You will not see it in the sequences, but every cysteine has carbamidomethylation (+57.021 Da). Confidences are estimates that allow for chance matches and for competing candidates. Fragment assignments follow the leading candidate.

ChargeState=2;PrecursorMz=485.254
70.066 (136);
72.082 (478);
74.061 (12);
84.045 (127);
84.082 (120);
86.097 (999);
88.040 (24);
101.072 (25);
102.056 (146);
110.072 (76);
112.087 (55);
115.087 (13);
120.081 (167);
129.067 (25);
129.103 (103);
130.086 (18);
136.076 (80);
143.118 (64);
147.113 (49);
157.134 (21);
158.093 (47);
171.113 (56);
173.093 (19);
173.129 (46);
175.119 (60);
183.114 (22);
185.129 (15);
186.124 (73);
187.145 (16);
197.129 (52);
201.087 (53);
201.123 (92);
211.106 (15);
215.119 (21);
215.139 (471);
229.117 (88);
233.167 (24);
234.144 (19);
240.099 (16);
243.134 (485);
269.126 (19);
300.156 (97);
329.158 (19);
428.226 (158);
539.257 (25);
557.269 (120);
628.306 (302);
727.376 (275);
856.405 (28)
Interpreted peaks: imm(V) 72.082, imm(E-H2O) 84.045, imm(L/I) 86.097, imm(E) 102.056, imm(R-NH3) 112.087, int(VA-CO) 143.118, y1-NH3 158.093, int(VA) 171.113, int(AE-CO) 173.093, y1 175.119, int(AE) 201.087, int(EV-CO) 201.123, a2 215.139, int(EV) 229.117, b2 243.134, int(EVA) 300.156, y3 329.158, y4 428.226, y5-H2O 539.257, y5 557.269, y6 628.306, y7 727.376
Top candidate: LEVAEVN(-nh3)GR
Confidence in the match: 70%
Competing matches: something else (30%)
Neutral mass: 968.493 Da

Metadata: Sample: Homo sapiens. Recorded for this sample: strain: Flp-In T-REx HEK293; material: cell lysate; genotype: stable expression of EGFP-CALCOCO1; treatment: bait: EGFP-CALCOCO1; extract: GFP immunoprecipitate. The protease used was trypsin. MS instrument: Q Exactive | fragmentation: HCD.